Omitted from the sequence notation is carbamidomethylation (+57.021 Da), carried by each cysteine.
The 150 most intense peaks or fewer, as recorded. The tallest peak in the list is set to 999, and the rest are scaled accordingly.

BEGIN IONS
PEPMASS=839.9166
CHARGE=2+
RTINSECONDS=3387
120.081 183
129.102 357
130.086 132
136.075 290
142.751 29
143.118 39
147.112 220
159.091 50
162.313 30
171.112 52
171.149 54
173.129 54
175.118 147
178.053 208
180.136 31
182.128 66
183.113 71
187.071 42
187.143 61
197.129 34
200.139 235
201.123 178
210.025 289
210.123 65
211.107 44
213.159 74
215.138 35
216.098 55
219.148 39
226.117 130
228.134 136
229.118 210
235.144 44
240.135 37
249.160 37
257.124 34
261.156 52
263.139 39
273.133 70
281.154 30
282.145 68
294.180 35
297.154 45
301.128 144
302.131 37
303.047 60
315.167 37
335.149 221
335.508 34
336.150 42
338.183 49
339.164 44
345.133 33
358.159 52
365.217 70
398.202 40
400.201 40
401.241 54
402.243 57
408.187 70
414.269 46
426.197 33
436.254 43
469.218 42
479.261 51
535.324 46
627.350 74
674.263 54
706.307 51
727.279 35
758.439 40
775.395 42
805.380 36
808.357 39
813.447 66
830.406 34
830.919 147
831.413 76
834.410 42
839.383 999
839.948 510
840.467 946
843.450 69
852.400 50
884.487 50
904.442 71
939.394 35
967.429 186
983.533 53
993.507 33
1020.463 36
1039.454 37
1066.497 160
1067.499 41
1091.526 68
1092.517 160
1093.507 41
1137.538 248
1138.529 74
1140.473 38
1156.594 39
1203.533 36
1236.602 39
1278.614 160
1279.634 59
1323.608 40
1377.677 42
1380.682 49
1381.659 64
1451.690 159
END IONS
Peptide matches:
1. QVAGSVAVDDSDVAAFK - 0.99
Modifications: none | Chemical formula: C72H115N19O27 | Theoretical neutral mass: 1677.8210 Da | Precursor error: -1.4 ppm | Bond coverage: 12 of 16 | Measured neutral mass: 1677.819 Da | Stretches of unproven order: Q1-V2, G4-S5, D10-D12
Annotation:
- 147.112: y1
- 294.180: y2
- 365.217: y3
- 436.254: y4
- 535.324: y5
- 852.400: y8
- 967.429: y9
- 1066.497: y10
- 1137.538: y11
- 1236.602: y12
- 1380.682: y14
- 1451.690: y15
- 228.134: b2
- 129.102: y1-H2O
- 130.086: y1-NH3
- 834.410: y8-H2O
- 210.123: b2-H2O
- 211.107: b2-NH3
- 281.154: b3-H2O
- 282.145: b3-NH3
- 338.183: b4-H2O
- 339.164: b4-NH3
- 426.197: b5-NH3
- 200.139: a2
- 830.919: parent-H2O++
- 216.098: int. AGS
- 302.131: int. SDV
- 315.167: int. VAGS
- 120.081: immonium F
- 831.413: parent-H2O++ 13C
- 1067.499: y10 13C

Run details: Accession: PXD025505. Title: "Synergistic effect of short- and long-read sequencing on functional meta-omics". The sample: organism: human gut metagenome; material: feces; clinical group: healthy; extract: protein fraction from sequential DNA/RNA/protein extraction, in-gel tryptic digest. The protease used was trypsin. Instrument | Q Exactive HF.